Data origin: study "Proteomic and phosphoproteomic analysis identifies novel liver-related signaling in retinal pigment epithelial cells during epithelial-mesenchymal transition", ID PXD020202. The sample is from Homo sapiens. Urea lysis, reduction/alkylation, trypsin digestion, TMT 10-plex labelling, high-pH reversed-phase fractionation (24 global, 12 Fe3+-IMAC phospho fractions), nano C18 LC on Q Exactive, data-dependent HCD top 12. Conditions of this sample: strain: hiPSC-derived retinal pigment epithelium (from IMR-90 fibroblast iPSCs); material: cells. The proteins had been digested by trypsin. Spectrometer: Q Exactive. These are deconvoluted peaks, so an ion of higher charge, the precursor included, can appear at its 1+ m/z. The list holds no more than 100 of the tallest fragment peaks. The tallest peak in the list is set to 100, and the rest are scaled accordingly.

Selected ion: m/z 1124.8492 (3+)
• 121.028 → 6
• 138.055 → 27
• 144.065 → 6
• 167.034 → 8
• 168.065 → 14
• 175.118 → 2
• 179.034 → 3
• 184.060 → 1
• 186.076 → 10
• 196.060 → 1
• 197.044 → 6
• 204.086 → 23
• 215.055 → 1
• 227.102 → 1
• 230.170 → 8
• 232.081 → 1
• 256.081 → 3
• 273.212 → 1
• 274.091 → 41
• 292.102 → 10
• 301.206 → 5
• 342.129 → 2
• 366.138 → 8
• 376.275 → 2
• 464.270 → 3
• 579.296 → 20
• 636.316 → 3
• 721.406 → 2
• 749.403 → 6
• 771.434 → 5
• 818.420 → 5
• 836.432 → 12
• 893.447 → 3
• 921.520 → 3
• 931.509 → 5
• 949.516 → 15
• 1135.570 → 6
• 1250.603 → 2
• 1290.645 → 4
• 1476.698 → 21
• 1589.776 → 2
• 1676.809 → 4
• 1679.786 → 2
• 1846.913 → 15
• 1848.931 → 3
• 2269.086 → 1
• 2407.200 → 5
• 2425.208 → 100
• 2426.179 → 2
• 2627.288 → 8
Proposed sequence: [TMT6plex]-AYDGLSLPEDIETVTASQMR, carrying O-linked sugar of composition HexNAc1Hex1NeuAc2 (+947.323 Da) at an undetermined site
Confidence in the match: high
Other contenders: none close
Fragment matches:
138.06,HexNAc fragment
144.07,HexNAc fragment
168.07,HexNAc-2H2O
175.12,y1
186.08,HexNAc-H2O
204.09,HexNAc
227.10,int(PE)
230.17,cleaved tag
273.21,a1
274.09,NeuAc-H2O
292.10,NeuAc
301.21,b1
342.13,int(PED)
366.14,HexHexNAc
464.27,b2
579.30,b3
636.32,b4
721.41,a5
749.40,b5
818.42,b6-H2O
836.43,b6
893.45,y8
921.52,a7
931.51,b7-H2O
949.52,b7
1135.57,y10
1250.60,y11
1290.65,b10
1476.70,y13
1589.78,y14
1676.81,y15
1846.91,y17
2425.21,Y0